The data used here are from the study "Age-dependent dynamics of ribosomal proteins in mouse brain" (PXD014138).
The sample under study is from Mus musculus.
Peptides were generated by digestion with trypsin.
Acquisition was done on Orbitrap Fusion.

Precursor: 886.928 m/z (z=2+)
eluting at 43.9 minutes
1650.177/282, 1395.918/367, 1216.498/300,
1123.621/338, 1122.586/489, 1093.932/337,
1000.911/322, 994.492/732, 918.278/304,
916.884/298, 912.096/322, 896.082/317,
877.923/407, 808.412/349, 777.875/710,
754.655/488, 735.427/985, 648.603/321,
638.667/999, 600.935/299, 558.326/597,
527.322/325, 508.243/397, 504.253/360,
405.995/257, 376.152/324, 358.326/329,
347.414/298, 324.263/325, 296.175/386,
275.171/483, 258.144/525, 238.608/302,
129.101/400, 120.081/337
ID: FAGPYDKGEYSPSVQK
Probability: 90%
Chemical formula: C81H117N19O26
Monoisotopic mass: 1771.8417 Da
Bonds covered: 6 of 15
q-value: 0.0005
Neutral mass: 1771.841 Da
Order taken from the database: F1-A2, G3-D6, G8-E9, Y10-S11, P12-V14, Q15-K16
Marked peaks: 120.081 (immonium F); 129.101 (y1-18); 258.144 (y2-17); 275.171 (y2); 376.152 (internal PYD); 558.326 (y5); 777.875 (y14(2+)); 808.412 (y7); 877.923 (p-18(2+)); 994.492 (y9); 1122.586 (y10)